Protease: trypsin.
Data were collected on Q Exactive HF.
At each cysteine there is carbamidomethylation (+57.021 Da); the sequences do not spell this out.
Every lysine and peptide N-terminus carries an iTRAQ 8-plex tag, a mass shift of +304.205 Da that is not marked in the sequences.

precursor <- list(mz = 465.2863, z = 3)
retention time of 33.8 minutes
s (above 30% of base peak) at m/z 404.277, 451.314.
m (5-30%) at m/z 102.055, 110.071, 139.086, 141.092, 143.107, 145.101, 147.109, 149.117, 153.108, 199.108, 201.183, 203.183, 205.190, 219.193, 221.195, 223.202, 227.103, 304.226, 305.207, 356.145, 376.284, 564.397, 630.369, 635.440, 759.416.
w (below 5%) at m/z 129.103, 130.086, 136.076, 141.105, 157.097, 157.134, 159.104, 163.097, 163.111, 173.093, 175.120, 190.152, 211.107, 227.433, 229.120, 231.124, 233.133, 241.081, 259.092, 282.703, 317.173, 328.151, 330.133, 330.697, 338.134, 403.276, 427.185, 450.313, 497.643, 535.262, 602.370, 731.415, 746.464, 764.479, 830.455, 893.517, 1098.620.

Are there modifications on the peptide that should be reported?
No.

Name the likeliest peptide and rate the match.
{"VPEEALK": 0.99}

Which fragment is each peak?
immonium E = 102.06, internal PE-CO = 199.11, internal PE = 227.10, internal EE-H2O = 241.08, internal EE = 259.09, y2(2+) = 282.70, whole tag = 305.21, internal PEE-H2O = 338.13, internal PEE = 356.15, a1 = 376.28, b1 = 404.28, y1 = 451.31, y2 = 564.40, a3 = 602.37, b3 = 630.37, y3 = 635.44, a4 = 731.42, y4-H2O = 746.46, b4 = 759.42, y4 = 764.48, b5 = 830.46, y5 = 893.52

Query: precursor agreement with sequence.
That is an error of -4.8 ppm, since the calculated m/z is 465.2885.

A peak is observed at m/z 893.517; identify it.
Ion y5 is the peak at m/z 893.517: the last 5 residues (EEALK), charge 1+.

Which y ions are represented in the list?
y1, y2, y3, y4 and y5.

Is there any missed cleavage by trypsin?
Missed sites: 0.